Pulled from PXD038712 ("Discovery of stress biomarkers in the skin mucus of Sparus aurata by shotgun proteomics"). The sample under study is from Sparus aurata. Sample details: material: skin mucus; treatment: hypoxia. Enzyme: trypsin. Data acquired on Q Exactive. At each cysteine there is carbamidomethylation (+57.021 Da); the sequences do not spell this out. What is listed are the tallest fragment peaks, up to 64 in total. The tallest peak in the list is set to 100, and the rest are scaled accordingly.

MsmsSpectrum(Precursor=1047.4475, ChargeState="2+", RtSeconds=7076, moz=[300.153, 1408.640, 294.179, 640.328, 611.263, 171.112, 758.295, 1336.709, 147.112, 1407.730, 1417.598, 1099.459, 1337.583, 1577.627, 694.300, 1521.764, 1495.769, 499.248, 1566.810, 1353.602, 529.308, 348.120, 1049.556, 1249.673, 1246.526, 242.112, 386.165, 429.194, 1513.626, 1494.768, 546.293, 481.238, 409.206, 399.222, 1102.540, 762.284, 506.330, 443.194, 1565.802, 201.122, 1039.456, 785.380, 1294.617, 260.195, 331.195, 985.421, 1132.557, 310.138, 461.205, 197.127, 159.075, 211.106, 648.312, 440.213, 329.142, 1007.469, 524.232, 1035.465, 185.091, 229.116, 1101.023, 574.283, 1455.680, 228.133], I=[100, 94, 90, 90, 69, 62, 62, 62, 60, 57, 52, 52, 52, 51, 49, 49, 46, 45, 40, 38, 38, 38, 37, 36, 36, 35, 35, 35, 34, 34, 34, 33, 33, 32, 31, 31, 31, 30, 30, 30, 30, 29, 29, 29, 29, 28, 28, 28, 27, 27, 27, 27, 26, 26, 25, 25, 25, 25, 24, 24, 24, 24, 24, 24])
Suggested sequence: GTTSGLCGNFNNIM(+15.99)SDDFK - 99%
Modified residues: oxidation on M14; Formula: C86H132N24O33S2; Monoisotopic mass: 2092.8830 Da; Mass error: -1.2 ppm; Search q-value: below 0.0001; Protein's organism: Sparus aurata
Peak labels:
147.11,y1
159.08,b2
242.11,b3-H2O
294.18,y2
329.14,b4-H2O
386.17,b5-H2O
409.21,y3
499.25,b6-H2O
524.23,y4
611.26,y5
694.30,y6-CH4SO
758.30,y6
985.42,y8
1035.47,y9-CH4SO
1099.46,y9
1246.53,y10
1353.60,y12-CH4SO
1417.60,y12
1513.63,y13-CH4SO
1577.63,y13
Probable second peptide in the scan: AVEVEASASSLNTNDVFVLK [z=2] - b2 171.11, y2 260.20, b3 300.15, b4 399.22, y4 506.33, y9 1049.56, y11 1249.67, y12 1336.71, y13 1407.73, y14 1494.77, y15 1565.80